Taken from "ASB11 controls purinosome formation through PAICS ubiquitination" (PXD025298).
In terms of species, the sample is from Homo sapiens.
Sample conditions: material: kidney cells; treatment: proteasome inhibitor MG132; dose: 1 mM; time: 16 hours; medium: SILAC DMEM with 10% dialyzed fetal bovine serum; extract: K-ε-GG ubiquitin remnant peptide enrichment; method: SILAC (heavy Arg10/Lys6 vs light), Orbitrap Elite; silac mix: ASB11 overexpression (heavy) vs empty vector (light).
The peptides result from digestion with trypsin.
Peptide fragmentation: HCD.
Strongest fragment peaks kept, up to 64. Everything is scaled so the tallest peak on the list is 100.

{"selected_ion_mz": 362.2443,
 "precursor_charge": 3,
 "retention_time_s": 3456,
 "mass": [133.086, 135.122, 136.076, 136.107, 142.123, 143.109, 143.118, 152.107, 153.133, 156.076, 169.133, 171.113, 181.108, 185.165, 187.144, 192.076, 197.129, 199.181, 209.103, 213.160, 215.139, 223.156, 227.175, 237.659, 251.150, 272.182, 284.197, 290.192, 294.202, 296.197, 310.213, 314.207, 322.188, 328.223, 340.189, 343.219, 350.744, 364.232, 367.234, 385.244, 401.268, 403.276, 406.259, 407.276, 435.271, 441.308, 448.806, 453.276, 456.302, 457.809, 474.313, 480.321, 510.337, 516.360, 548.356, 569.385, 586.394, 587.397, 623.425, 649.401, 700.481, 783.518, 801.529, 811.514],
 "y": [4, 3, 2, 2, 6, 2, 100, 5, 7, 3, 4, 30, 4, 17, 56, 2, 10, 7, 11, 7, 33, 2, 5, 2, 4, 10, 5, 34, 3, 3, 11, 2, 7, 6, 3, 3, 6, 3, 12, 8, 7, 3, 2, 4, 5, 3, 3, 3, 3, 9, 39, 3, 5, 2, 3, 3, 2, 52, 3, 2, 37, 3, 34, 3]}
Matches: {"AVLTILLAHK[Label:13C(6)]": "99%"}
Modifications: a heavy SILAC label on K10
Calculated monoisotopic mass: 1083.7111 Da
Precursor error: -0.1 ppm
Share of listed intensity explained: 89%
Cleavages seen: 7 of 9
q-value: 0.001
Organism: Homo sapiens
Neutral mass: 1083.711 Da
Stretches of unproven order: A1-V2, L7-A8
Marked peaks: [(153.133, "y1"), (290.192, "y2"), (474.313, "y4"), (237.659, "y4²⁺"), (587.397, "y5"), (294.202, "y5²⁺"), (700.481, "y6"), (350.744, "y6²⁺"), (801.529, "y7"), (401.268, "y7²⁺"), (457.809, "y8²⁺"), (171.113, "b2"), (284.197, "b3"), (385.244, "b4"), (135.122, "y1-H2O"), (136.107, "y1-NH3"), (272.182, "y2-H2O"), (343.219, "y3-H2O"), (456.302, "y4-H2O"), (783.518, "y7-H2O"), (448.806, "y8-H2O²⁺"), (367.234, "b4-H2O"), (480.321, "b5-H2O"), (143.118, "a2"), (181.108, "internal-AH-CO"), (185.165, "internal-VL-CO"), (187.144, "internal-LT-CO"), (197.129, "internal-LT-H2O"), (199.181, "internal-IL-CO"), (209.103, "internal-AH"), (213.160, "internal-VL"), (215.139, "internal-LT"), (227.175, "internal-IL"), (296.197, "internal-VLT-H2O"), (310.213, "internal-LTI-H2O"), (314.207, "internal-VLT"), (322.188, "internal-LAH"), (328.223, "internal-LTI"), (435.271, "internal-LLAH"), (441.308, "internal-LTIL")]